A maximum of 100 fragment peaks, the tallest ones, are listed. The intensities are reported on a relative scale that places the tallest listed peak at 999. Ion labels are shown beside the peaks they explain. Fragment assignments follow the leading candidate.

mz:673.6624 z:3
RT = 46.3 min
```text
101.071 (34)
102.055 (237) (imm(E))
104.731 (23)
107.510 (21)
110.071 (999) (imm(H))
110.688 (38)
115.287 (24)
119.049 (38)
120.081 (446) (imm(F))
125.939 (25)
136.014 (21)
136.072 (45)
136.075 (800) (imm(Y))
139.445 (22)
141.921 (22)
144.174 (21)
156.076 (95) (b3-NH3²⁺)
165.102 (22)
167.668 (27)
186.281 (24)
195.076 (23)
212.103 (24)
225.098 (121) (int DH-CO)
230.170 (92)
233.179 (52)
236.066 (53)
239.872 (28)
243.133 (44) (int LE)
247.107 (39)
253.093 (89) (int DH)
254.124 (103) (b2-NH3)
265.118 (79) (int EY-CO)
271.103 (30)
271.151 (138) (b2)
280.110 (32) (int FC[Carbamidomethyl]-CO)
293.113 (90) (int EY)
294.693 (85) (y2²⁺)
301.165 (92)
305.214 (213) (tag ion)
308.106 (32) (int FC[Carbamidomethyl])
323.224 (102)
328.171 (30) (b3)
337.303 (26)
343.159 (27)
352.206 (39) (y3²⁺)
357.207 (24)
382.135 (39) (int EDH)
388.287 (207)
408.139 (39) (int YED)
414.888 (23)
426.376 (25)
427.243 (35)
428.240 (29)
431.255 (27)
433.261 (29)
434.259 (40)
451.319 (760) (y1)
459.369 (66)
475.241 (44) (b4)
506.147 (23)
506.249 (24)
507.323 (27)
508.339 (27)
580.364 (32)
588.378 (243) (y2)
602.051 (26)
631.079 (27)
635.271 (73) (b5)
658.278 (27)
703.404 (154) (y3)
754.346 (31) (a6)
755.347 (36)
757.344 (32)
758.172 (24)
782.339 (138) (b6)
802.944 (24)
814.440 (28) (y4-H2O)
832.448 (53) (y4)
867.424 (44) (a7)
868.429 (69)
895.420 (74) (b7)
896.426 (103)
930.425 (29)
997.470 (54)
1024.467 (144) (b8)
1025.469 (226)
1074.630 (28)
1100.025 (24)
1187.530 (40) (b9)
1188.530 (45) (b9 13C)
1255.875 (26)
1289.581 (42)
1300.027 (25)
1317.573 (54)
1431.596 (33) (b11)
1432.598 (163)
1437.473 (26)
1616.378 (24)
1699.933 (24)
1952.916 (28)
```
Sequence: NRGFC[Carbamidomethyl]FLEYEDHK[TMTpro] (confidence 99%)
Molecular formula: C84[13C]7H132N22[15N]2O26S
Monoisotopic mass: 2017.9641 Da
Mass error: +0.6 ppm
Bonds covered: 11 of 12
Measured neutral mass: 2017.965 Da
Residues whose order the peaks leave open: N1-R2

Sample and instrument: The sample was sourced from Homo sapiens. The digestion used trypsin. Instrument = Q Exactive; fragmentation = HCD.